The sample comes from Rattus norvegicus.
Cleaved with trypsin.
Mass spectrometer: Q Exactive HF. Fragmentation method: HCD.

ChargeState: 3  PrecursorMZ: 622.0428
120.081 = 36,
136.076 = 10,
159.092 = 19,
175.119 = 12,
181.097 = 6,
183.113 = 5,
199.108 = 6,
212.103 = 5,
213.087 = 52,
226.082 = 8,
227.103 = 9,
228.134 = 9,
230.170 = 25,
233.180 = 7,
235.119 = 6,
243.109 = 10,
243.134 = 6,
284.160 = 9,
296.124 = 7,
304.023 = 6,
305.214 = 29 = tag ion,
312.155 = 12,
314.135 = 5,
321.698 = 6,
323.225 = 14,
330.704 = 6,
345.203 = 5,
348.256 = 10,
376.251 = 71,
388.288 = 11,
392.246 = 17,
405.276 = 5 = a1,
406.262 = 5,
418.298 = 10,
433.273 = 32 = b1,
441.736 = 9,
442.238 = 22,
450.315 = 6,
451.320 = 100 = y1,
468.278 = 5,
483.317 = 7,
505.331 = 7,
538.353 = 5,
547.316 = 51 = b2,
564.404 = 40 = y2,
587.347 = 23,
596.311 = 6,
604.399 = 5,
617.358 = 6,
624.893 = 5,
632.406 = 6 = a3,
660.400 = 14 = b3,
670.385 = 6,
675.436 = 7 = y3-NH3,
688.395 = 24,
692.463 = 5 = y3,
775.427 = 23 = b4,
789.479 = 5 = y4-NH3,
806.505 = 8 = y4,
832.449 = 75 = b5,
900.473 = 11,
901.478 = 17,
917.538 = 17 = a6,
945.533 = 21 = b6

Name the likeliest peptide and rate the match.
#1 [TMTpro]-QNLDGLLNQLK[TMTpro] (near certain, 99%)

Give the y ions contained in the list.
y1, y2, y3 and y4.

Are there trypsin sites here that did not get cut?
No missed sites.

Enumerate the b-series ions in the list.
b1, b2, b3, b4, b5 and b6.

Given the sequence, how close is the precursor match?
The computed m/z is 622.0431; the error is therefore -0.5 ppm.